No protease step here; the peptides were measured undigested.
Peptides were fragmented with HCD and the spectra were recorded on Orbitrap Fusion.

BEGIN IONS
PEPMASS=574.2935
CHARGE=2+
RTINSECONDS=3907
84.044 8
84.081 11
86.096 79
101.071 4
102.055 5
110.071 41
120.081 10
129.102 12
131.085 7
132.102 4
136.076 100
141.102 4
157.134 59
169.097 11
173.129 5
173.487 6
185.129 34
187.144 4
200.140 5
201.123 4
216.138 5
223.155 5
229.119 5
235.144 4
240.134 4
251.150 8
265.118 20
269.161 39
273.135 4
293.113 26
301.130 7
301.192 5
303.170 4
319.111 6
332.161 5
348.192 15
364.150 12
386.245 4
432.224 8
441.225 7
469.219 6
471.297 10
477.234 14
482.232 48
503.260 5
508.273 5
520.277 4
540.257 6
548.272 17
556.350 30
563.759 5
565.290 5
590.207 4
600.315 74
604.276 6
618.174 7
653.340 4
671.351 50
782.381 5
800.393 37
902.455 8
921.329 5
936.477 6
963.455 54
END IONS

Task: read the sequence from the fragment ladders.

The 2+ precursor at m/z 574.2935 corresponds to a neutral mass of 1146.572 Da.

Reading the y ions from the C-terminus, with water plus a proton (19.018) as the start:
y1 132.102: +113.084 = L/I
y2 269.161: +137.059 = H
y3 432.224: +163.063 = Y
y4 503.260: +71.036 = A
y5 600.315: +97.055 = P
y6 671.351: +71.036 = A
y7 800.393: +129.042 = E
y8 963.455: +163.062 = Y
Subtracting the last y ion from MH+: 184.12 = tentatively A + L/I, order unknown

b ladder, starting at 1.007 for a proton, read from the N-terminus:
b2 185.129: +184.122 = tentatively A + L/I, order unknown
b3 348.192: +163.063 = Y
b4 477.234: +129.042 = E
b5 548.272: +71.038 = A

Reading, N- to C-terminus: [184.122 Da]YEAPAYHL (unresolved stretches are given as masses). Any L could be I.

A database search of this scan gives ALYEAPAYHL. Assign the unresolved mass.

AL accounts for the 184.122 gap (calc. 184.121).
Whole peptide: calculated 1146.571 Da, measured 1146.572.

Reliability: 99%
Peak annotations: 136.08 is Imm-Y; 86.10 is Imm-L/I; 600.32 is y5; 157.13 is a2; 963.46 is y8; 671.35 is y6; 482.23 is y8^2; 110.07 is Imm-H; 269.16 is y2; 800.39 is y7; 185.13 is b2; 293.11 is int YE; 265.12 is int YE-28; 548.27 is b5; 348.19 is b3; 477.23 is b4; 364.15 is int YEA; 169.10 is int AP; 432.22 is y3; 251.15 is y2-18; 84.04 is Imm-E-18; 301.13 is int YH; 469.22 is int PAYH; 782.38 is y7-18; 102.06 is Imm-E; 332.16 is int PAY; 503.26 is y4; 565.29 is precursor-18^2; 141.10 is int AP-28; 520.28 is a5; 132.10 is y1; 240.13 is int APA; 273.14 is int YH-28